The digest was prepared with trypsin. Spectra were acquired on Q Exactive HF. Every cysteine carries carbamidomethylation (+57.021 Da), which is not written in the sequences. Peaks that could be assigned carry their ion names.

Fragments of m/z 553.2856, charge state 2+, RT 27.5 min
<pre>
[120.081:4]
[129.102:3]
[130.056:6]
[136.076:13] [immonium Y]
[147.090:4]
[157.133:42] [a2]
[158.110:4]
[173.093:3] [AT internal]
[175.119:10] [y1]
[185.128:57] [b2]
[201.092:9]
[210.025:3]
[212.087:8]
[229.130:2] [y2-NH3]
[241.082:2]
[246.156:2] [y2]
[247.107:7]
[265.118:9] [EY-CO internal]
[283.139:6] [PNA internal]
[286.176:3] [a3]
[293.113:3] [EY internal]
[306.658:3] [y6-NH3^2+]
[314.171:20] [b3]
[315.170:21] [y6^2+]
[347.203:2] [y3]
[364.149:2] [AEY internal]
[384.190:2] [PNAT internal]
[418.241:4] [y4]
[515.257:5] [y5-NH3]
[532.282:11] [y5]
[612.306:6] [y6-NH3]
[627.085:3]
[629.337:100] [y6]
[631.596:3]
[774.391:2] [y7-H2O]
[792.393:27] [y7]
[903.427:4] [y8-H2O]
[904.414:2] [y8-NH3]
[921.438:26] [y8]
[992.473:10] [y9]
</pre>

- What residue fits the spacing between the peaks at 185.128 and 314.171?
  Gap of 129.043 observed, consistent with residue mass 129.043 for glutamate (E).

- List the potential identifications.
  LAEYPNATAR (almost certain)

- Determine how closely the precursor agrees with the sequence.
  The expected m/z is 553.2855, making the error +0.2 ppm.

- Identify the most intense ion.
  At m/z 629.337 the ion is y6, which denotes the last 6 residues (PNATAR), charge 1+.

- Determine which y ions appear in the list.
  y1, y2, y3, y4, y5, y6, y7, y8 and y9.